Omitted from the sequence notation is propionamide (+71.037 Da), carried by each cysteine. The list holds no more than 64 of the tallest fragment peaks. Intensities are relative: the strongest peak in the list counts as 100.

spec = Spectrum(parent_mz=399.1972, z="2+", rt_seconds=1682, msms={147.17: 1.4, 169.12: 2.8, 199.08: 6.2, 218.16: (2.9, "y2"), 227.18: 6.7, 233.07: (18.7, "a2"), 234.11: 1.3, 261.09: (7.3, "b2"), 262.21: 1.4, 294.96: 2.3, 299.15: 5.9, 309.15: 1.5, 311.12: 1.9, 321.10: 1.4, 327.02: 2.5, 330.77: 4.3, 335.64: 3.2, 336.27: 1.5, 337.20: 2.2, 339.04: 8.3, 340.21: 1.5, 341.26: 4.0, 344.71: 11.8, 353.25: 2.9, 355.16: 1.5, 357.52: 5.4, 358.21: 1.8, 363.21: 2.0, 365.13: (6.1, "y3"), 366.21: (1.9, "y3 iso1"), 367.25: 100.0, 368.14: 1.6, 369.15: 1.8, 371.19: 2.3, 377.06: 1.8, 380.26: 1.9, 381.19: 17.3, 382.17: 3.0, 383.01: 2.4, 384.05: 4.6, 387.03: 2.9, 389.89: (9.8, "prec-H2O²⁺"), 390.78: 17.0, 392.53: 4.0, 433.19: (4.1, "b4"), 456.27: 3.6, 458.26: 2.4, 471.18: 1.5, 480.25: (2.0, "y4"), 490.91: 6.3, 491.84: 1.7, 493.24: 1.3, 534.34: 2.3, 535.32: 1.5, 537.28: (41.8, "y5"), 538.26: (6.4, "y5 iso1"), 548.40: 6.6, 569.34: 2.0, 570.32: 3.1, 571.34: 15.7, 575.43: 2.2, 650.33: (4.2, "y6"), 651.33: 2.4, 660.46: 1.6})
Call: M(+15.99)LGDFAK, probability 0.99
Mods: oxidation on M1
Monoisotopic mass: 796.3789 Da
Precursor neutral mass: 796.380 Da

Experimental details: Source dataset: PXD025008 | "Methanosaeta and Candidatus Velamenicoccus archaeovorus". Digestion protease: trypsin. Setup: LTQ Orbitrap Velos, CID. Fragment m/z values are accurate only to about 0.5.